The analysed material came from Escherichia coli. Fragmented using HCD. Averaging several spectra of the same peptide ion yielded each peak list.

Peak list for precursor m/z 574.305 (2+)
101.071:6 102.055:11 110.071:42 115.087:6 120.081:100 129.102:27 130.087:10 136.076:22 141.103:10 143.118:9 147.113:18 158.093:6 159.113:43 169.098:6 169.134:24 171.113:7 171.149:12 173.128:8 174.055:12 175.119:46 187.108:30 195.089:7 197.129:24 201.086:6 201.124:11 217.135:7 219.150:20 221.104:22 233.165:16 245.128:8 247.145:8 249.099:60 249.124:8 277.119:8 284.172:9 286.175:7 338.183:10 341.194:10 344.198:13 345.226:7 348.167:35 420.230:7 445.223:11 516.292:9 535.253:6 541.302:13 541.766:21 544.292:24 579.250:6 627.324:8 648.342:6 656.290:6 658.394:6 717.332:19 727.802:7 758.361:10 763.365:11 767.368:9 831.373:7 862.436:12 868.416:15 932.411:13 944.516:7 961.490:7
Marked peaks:
mz,ion
147.113,y1+
420.230,y3+
535.253,y4+
648.342,y5+
763.365,y6+
862.436,y7+
961.490,y8+
187.108,b2+
286.175,b3+
129.102,y1-H2O+
130.087,y1-NH3+
169.098,b2-H2O+
159.113,a2+
Putative IDs:
1. SVVVDLDC(+57.02)LK: 0.99
Mods: carbamidomethylation on C8 | Molecular formula: C49H86N12O17S | Explained intensity: 19% | Bond coverage: 7 of 9 | Source protein: 3-dehydroquinate synthase (aroB, P07639) | Location: 162-171 | Species: Escherichia coli | Order taken from the database: S1-V2, C8-L9